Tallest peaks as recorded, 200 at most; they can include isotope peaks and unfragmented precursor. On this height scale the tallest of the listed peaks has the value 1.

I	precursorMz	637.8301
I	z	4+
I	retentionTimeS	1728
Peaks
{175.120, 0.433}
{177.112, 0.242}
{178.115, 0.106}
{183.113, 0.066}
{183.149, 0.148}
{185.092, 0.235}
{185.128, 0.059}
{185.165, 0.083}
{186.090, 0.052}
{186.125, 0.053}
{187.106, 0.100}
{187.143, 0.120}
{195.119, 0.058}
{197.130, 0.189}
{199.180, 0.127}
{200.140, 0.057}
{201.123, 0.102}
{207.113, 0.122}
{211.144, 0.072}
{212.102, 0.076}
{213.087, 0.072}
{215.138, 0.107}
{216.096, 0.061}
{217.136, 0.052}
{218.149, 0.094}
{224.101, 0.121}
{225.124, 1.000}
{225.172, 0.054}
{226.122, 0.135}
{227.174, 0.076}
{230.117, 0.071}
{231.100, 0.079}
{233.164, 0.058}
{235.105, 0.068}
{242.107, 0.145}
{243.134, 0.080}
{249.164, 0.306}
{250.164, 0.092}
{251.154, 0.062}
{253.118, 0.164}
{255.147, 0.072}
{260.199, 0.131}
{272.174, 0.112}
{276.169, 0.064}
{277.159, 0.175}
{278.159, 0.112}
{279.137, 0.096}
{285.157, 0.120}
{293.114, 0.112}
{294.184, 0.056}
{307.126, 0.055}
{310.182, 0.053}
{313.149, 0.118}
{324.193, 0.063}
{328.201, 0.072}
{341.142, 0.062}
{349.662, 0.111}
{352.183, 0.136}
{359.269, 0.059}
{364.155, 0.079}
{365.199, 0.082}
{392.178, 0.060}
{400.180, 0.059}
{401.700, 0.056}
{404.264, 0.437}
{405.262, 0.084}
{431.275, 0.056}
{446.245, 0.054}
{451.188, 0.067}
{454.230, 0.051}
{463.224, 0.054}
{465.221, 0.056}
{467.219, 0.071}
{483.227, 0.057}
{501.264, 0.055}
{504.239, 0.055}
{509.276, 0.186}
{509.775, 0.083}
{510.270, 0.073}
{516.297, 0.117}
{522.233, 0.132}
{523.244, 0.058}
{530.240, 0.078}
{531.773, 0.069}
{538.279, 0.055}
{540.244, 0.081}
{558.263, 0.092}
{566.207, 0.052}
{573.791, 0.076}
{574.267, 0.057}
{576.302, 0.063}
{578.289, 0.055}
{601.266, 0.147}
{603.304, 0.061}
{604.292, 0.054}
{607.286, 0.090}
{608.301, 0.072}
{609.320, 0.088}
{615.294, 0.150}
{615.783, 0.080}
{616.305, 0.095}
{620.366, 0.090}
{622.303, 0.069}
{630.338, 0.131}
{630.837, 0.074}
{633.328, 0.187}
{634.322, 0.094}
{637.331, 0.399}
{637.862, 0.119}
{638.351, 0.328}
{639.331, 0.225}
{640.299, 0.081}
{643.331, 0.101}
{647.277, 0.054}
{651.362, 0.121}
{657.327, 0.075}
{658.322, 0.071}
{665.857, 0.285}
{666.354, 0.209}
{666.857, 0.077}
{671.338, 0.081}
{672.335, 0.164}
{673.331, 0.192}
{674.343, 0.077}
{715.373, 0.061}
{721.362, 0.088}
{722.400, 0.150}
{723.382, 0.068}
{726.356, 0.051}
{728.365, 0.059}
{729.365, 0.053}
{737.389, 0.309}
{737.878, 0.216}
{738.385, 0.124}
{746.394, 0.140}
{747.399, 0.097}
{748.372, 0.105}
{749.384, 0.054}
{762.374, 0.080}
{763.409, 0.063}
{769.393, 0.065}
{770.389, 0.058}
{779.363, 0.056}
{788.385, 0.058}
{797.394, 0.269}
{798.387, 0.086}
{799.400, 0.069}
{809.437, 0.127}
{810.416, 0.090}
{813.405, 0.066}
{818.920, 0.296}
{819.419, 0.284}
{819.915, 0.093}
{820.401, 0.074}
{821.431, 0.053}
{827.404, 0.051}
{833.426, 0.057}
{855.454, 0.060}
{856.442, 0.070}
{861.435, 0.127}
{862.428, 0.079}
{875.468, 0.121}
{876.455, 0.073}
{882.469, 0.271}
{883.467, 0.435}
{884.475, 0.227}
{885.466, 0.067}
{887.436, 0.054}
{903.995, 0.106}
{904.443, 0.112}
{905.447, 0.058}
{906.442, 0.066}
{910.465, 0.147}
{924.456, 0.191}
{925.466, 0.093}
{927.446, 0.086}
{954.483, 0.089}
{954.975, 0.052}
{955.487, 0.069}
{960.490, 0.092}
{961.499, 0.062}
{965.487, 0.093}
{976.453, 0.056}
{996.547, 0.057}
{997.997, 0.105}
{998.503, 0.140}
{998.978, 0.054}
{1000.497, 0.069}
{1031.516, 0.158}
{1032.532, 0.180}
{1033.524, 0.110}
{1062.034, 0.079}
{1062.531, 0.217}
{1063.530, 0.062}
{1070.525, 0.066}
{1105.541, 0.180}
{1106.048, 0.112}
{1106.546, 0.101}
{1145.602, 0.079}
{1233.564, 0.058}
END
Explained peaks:
175.120  y1 +R
276.169  y2 +T
404.264  y3 +K
633.328  y5 +ND
748.372  y6 +D
904.443  y7 +R
509.276  y8(2+) +L
573.791  y9(2+) +E
630.338  y10(2+) +L
665.857  y11(2+) +A
737.389  y12(2+) +E[+14.0157]
818.920  y13(2+) +Y
875.468  y14(2+) +I
954.483  y16(2+) +TG
997.997  y17(2+) +S
1062.034  y19(2+) +GA
1105.541  y20(2+) +S
887.436  y7-17
1000.497  y8-17
810.416  y13-17(2+)
216.096  internal SGA
313.149  internal PSGA
400.180  internal PSGAS
509.775  y8(2+) 13C
630.837  y10(2+) 13C
666.354  y11(2+) 13C
666.857  y11(2+) 13C2
819.419  y13(2+) 13C
819.915  y13(2+) 13C2
905.447  y7 13C
998.503  y17(2+) 13C
1106.048  y20(2+) 13C
1106.546  y20(2+) 13C2
What it could be:
1. AAVPSGASTGIYE[+14.0157]ALELRDNDKTR	0.90
Modified residues: methylation on E13 | Elemental formula: C108H178N32O39 | Calculated mass: 2547.2929 Da | Mass error: -0.6 ppm | Explained intensity: 22% | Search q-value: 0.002 | Precursor neutral mass: 2547.291 Da

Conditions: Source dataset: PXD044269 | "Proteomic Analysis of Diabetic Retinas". Species of origin: Mus musculus. Conditions of this sample: strain: C57BL/6J; material: retina; extract: global proteome (no glycan enrichment). Digested with trypsin. Tandem mass spectra were obtained on LTQ Orbitrap Velos by means of HCD fragmentation.